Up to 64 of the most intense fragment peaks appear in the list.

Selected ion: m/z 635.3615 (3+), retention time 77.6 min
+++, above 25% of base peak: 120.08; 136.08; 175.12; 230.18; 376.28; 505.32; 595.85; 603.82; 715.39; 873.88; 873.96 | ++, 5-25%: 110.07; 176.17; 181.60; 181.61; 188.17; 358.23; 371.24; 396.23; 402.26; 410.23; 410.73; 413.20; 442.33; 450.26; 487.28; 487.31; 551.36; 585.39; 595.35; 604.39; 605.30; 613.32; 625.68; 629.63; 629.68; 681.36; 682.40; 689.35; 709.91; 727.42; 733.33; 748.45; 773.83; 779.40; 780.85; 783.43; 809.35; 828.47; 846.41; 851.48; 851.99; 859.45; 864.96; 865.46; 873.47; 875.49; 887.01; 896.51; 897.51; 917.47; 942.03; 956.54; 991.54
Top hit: [TMT6plex]-QELDLYIC[Carbamidomethyl]LRPVR (very high)
Mods: a TMT 6/10/11-plex tag on the N-terminus and carbamidomethylation on C8 | Intensity explained: 27% | Organism: Escherichia coli | Stretches of unproven order: L3-D4, I7-R10, P11-V12
Assignments: imm Y = 136.08 | y1+ = 175.12 | b1+ = 358.23 | y3+ = 371.24 | b2+ = 487.28 | y9++ = 595.35 | y9++ M+1 = 595.85 | p-NH3+++ = 629.68 | b4+ = 715.39 | y6-NH3+ = 783.43 | b5+ = 828.47 | y7-NH3+ = 896.51 | y7-NH3+ M+1 = 897.51 | b6+ = 991.54

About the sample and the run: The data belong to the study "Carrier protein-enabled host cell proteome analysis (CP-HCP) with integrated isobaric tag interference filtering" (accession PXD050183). Species sampled: Escherichia coli. The sample: strain: DH5-alpha; material: cell lysate digest; medium: LB broth. Protease: trypsin. The instrument in this experiment was Orbitrap Fusion; ions were fragmented by HCD.